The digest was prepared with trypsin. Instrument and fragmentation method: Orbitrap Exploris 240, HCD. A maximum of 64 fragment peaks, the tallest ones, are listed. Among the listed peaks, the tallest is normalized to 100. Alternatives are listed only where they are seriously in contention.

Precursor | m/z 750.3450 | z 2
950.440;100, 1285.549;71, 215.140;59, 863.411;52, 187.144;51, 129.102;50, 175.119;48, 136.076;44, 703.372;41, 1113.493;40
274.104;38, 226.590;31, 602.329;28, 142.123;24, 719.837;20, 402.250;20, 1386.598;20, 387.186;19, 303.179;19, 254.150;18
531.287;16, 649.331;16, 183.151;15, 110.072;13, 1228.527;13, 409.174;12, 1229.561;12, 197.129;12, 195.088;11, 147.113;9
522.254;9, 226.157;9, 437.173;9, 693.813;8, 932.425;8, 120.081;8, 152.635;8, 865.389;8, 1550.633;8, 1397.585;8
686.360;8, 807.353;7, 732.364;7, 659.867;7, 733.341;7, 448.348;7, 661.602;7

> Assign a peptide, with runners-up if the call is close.
* ITGDYSC(+57.02)TAEVQR [99%]

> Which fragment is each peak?
Y immonium 136.08, y1 175.12, a2 187.14, b2-H2O 197.13, b2 215.14, b3-H2O 254.15, internal TGD 274.10, y2 303.18, b4 387.19, y3 402.25, y4 531.29, y5 602.33, y6-NH3 686.36, y12^2 693.81, y6 703.37, y7 863.41, y8-H2O 932.43, y8 950.44, y9 1113.49, y10 1228.53, y11 1285.55, y12 1386.60

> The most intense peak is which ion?
The annotation at m/z 950.440 is y8, which stands for the last 8 residues (SCTAEVQR), charge 1+.

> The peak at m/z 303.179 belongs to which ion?
The peak at m/z 303.179 is the ion y2, which here means the last 2 residues (QR), charge 1+.

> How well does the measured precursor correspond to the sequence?
Calculated m/z: 750.3434; error: +2.2 ppm.